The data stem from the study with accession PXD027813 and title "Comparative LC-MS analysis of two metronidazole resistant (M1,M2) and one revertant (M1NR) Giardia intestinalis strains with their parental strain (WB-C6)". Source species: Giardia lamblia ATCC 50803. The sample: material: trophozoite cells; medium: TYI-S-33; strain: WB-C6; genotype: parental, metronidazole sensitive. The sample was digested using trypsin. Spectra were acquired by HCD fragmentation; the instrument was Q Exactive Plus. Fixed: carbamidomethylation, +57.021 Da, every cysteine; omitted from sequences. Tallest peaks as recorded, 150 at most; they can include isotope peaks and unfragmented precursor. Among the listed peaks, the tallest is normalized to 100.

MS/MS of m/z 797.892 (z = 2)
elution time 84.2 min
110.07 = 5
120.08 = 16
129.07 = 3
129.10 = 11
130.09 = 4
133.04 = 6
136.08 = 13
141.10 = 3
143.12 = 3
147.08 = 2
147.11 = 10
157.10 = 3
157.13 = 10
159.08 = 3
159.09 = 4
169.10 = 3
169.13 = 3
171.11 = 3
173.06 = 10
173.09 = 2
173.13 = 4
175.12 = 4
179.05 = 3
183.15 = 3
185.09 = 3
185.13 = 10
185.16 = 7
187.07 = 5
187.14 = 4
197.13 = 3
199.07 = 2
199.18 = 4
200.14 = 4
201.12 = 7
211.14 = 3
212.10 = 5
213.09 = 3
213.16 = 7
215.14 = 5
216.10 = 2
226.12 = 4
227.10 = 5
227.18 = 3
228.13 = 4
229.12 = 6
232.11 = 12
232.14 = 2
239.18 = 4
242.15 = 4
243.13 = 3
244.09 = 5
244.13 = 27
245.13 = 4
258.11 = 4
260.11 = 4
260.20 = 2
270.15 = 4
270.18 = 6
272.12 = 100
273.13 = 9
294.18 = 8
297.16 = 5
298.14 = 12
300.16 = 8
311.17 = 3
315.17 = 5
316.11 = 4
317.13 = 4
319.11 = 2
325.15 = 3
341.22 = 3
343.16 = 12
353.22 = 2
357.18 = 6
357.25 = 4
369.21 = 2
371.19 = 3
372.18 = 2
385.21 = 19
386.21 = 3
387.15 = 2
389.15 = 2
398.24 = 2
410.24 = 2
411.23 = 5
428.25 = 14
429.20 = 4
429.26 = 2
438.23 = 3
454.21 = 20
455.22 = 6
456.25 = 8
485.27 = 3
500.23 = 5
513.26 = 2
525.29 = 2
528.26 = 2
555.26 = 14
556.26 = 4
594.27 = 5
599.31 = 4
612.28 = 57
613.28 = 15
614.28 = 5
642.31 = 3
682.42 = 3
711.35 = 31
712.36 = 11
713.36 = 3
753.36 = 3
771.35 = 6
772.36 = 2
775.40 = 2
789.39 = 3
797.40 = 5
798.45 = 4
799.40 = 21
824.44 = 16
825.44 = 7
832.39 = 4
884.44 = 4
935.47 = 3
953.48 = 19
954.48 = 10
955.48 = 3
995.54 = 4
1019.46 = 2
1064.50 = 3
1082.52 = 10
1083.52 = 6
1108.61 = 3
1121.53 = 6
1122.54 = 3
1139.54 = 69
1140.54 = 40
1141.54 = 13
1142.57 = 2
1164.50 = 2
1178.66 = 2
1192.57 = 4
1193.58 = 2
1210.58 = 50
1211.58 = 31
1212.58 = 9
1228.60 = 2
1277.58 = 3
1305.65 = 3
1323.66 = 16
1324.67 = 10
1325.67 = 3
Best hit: N[+0.9840]GVLAGEELVGTCFK - confident, 99%
Modified residues: deamidation on N1 | Elemental formula: C69H111N17O24S | Explained intensity: 73% | Cleavages seen: 13 of 14 | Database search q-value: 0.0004 | Protein: Elongation factor 2 (GL50803_0017570, A8BU59) | Organism: Giardia intestinalis | Measured neutral mass: 1593.769 Da | Residues whose order the peaks leave open: N1-G2
Ions assigned: 147.11 [y1]; 294.18 [y2]; 454.21 [y3]; 555.26 [y4]; 612.28 [y5]; 711.35 [y6]; 824.44 [y7]; 953.48 [y8]; 1082.52 [y9]; 1139.54 [y10]; 1210.58 [y11]; 1323.66 [y12]; 173.06 [b2]; 272.12 [b3]; 385.21 [b4]; 456.25 [b5]; 513.26 [b6]; 642.31 [b7]; 771.35 [b8]; 884.44 [b9]; 129.10 [y1-H2O]; 130.09 [y1-NH3]; 594.27 [y5-H2O]; 935.47 [y8-H2O]; 1064.50 [y9-H2O]; 1121.53 [y10-H2O]; 1192.57 [y11-H2O]; 1305.65 [y12-H2O]; 438.23 [b5-H2O]; 244.13 [a3]; 428.25 [a5]; 485.27 [a6]; 129.07 [int(AG)]; 157.10 [int(GV)]; 157.13 [int(LA-CO)]; 159.08 [int(GT)]; 185.13 [int(LA)]; 185.16 [int(VL-CO)]; 187.07 [int(GE)]; 213.16 [int(VL)]; 215.14 [int(EL-CO)]; 242.15 [int(LAG)]; 243.13 [int(EL)]; 258.11 [int(AGE)]; 270.18 [int(GVL)]; 316.11 [int(GEE)]; 319.11 [int(GTC)]; 341.22 [int(GVLA)]; 371.19 [int(LAGE)]; 387.15 [int(AGEE)]; 429.20 [int(GEEL)]; 120.08 [Imm-F]; 133.04 [Imm-C(cam)]; 245.13 [a3 iso1]; 273.13 [b3 iso1]; 386.21 [b4 iso1]; 429.26 [a5 iso1]; 455.22 [y3 iso1]; 556.26 [y4 iso1]; 613.28 [y5 iso1]; 614.28 [y5 iso2]; 712.36 [y6 iso1]; 713.36 [y6 iso2]; 825.44 [y7 iso1]; 954.48 [y8 iso1]; 955.48 [y8 iso2]; 1083.52 [y9 iso1]; 1140.54 [y10 iso1]; 1141.54 [y10 iso2]; 1193.58 [y11-H2O iso1]; 1211.58 [y11 iso1]; 1212.58 [y11 iso2]; 1324.67 [y12 iso1]; 1325.67 [y12 iso2]